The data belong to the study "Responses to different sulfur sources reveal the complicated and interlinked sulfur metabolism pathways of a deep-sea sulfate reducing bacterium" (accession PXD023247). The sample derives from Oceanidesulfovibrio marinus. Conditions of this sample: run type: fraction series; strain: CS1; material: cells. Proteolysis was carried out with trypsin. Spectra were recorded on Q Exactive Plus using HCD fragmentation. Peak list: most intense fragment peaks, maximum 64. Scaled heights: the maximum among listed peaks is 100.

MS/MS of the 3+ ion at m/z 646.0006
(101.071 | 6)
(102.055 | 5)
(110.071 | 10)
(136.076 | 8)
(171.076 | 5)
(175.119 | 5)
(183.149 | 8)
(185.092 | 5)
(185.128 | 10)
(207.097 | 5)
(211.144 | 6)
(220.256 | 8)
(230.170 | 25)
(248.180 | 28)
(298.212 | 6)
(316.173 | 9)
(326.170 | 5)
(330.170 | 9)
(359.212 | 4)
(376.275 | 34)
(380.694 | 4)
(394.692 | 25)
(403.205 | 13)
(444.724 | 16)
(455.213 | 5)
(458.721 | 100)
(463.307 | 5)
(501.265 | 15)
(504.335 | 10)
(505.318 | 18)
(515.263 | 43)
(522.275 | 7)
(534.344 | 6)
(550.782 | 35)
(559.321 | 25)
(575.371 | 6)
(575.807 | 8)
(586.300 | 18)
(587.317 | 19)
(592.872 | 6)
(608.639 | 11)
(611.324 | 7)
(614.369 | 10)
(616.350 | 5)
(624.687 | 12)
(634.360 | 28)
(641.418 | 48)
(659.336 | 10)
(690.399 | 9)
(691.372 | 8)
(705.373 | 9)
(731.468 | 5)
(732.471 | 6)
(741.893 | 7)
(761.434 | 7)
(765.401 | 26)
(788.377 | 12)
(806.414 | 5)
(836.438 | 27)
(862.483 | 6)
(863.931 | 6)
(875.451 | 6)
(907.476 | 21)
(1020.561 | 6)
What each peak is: y(1) +K[TMT6plex] 376.275 | y(2) +E 505.318 | y(3) +E 634.360 | y(4) +M 765.401 | y(5) +A 836.438 | y(6) +A 907.476 | y(7) +L 1020.561 | b(1) +[TMT6plex]-E 359.212 | b(2) +Y 522.275 | b(3) +H 659.336 | b(3)^2 330.170 | b(4) +E 788.377 | b(4)^2 394.692 | b(5)^2 +Q 458.721 | b(6)^2 +L 515.263 | b(7)^2 +A 550.782 | b(8)^2 +A 586.300 | y(3)-H2O 616.350 | internal LA 185.128 | immonium Q 101.071 | immonium E 102.055 | immonium H 110.071 | immonium Y 136.076 | intact tag 230.170
Plausible peptides:
1. [TMT6plex]-EYHEQLAAMEEK[TMT6plex] - 0.99
Share of listed intensity explained: 56%
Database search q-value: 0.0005